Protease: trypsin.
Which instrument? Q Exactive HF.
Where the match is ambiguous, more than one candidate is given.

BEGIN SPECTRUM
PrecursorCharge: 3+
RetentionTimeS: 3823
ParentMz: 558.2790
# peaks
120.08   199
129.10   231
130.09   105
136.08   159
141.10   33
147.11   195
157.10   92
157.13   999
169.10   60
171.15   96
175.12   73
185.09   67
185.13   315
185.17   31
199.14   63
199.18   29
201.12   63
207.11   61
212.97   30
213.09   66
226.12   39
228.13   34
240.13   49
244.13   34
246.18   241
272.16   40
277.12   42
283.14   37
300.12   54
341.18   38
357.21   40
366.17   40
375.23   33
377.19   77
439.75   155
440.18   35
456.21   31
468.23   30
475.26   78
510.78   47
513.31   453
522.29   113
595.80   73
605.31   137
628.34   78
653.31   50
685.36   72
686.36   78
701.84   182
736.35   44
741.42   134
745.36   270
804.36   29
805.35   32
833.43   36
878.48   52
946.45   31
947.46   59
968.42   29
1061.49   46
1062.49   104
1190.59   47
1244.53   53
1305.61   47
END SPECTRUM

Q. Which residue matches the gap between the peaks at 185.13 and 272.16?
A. The residue mass of serine (S) is 87.03, which matches the gap of 87.03.

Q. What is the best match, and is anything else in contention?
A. AISPDKDNFYFEVK 0.99

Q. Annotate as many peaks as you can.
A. a2 = 157.13; b2 = 185.13; y2 = 246.18; y1-H2O = 129.10; F immonium = 120.08; y1 = 147.11; Y immonium = 136.08; y4 = 522.29; y1-NH3 = 130.09; internal-SP-CO = 157.10; y5 = 685.36; internal-SP = 185.09; internal-PD = 213.09; internal-IS = 201.12; internal-SPD = 300.12; y8 = 1061.49; y12-NH3++ = 736.35; internal-FE = 277.12; b3 = 272.16; y3-H2O = 357.21; internal-PDK = 341.18; internal-YFE = 440.18; internal-DK = 244.13; y3 = 375.23; y7 = 946.45; internal-PDKD = 456.21

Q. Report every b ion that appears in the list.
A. b2 and b3.

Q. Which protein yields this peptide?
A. NAD(P) transhydrogenase, mitochondrial (NNT, P11024), residues 398 to 411.

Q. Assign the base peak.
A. The m/z 157.13 peak is a2, meaning the first 2 residues (AI), charge 1+, minus CO.

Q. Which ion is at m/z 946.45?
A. That peak, m/z 946.45, is y7: the last 7 residues (NFYFEVK), charge 1+.